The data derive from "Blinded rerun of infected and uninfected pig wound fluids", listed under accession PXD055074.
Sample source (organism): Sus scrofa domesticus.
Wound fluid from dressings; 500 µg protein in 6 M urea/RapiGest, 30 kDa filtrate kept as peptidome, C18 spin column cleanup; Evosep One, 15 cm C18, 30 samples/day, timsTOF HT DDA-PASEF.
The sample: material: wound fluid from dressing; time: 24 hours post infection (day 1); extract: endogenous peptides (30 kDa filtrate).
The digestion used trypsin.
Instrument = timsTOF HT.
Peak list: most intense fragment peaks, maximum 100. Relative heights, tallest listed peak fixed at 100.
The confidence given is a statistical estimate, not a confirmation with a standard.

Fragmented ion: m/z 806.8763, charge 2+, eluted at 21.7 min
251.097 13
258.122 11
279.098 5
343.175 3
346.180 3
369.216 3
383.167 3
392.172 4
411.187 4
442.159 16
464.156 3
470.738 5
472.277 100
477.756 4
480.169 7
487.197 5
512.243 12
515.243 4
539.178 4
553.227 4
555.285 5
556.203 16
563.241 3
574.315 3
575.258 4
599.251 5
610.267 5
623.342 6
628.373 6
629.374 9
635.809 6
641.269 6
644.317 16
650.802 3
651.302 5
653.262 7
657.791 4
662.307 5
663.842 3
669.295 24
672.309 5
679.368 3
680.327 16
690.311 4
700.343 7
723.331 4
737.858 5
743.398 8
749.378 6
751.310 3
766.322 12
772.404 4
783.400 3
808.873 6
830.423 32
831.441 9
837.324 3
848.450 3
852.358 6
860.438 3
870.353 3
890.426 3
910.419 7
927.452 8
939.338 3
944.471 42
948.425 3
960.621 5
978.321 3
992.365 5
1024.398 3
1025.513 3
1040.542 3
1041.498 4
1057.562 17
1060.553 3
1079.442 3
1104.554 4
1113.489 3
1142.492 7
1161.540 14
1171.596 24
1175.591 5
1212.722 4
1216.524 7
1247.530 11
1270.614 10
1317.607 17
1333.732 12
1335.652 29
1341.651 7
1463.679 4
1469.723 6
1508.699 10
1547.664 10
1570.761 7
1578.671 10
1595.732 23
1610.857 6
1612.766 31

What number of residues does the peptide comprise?
14 amino acid residues.

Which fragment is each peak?
472.28 [y4+], 628.37 [y6+ +GV], 743.40 [y7+ +D], 830.42 [y8+ +S], 944.47 [y9+ +N], 1057.56 [y10+ +L], 1171.60 [y11+ +N], 749.38 [y13++ +YY], 279.10 [b2+ +N(deam)Y], 442.16 [b3+ +Y], 556.20 [b4+ +N], 669.30 [b5+ +L], 870.35 [b7+ +NS], 927.45 [y9-NH3+], 1040.54 [y10-NH3+], 1317.61 [y12-NH3+], 539.18 [b4-NH3+], 852.36 [b7-H2O+], 1024.40 [b9-H2O+]

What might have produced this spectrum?
N(deam)YYNLNSDGVPVEK - high

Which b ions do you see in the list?
b2, b3, b4, b5 and b7.

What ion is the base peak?
m/z 472.277, ion y4+, the last 4 residues (PVEK), charge 1+.